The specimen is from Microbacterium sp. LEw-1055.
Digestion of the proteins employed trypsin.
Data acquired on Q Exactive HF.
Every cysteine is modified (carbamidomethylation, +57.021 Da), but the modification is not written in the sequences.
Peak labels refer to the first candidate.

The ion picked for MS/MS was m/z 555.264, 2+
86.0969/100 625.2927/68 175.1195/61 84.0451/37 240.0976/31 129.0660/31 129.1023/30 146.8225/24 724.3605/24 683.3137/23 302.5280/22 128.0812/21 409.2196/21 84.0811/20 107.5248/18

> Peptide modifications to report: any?
No, nothing to report.

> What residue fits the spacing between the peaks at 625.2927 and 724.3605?
Peak-to-peak difference 99.0678; matches valine (V), residue mass 99.0684.

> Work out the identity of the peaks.
immonium E-H2O (84.0451) | y1+ (175.1195) | b2-NH3+ (240.0976) | y3+ (409.2196) | y5+ (625.2927) | y6+ (724.3605)

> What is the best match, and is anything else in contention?
QQEVSEFSR
How sure: high